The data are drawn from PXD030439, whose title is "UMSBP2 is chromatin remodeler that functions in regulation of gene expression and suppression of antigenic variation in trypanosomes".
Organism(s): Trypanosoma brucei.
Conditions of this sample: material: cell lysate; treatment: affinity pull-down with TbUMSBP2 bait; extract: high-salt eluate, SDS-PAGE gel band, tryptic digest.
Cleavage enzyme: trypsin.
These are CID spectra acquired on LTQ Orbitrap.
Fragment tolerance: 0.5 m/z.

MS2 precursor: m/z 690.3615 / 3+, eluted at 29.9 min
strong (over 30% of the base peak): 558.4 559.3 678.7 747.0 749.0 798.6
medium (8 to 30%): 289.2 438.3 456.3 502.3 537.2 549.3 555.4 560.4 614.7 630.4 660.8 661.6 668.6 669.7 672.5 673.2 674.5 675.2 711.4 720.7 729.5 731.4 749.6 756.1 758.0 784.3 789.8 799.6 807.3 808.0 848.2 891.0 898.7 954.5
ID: AALTVVGDNLPDTATAGNVNR
Probability correct: 0.99
Alternatives: -
Mods: none | Elemental formula: C86H145N27O32 | Calculated monoisotopic mass: 2068.0549 Da | Precursor mass error: +3.8 ppm | Share of listed intensity explained: 68% | Bonds covered: 10 of 20 | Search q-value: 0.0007 | Source protein: Cytosolic nonspecific dipeptidase, putative (Tb10.389.1480, Q389B7) | Observed mass: 2068.063 Da | Residues the ladder does not order: A1-V5, D8-N9, P11-A14, N18-V19, N20-R21
Ion assignments:
| m/z | ion |
|---|---|
| 289.2 | y2 |
| 438.3 | b5-H2O |
| 456.3 | b5 |
| 502.3 | y4 |
| 555.4 | b6 |
| 558.4 | y11 2+ |
| 559.3 | y5 |
| 560.4 | y5 isotope |
| 614.7 | y12 2+ |
| 630.4 | y6 |
| 711.4 | b15-H2O 2+ |
| 729.5 | y14 2+ |
| 731.4 | y7 |
| 747.0 | b16-H2O 2+ |
| 749.0 | y15-H2O 2+ |
| 756.1 | b16 2+ |
| 758.0 | y15 2+ |
| 798.6 | y16-H2O 2+ |
| 807.3 | y16 2+ |
| 891.0 | b19 2+ |
| 898.7 | y18-H2O 2+ |
| 954.5 | b10 |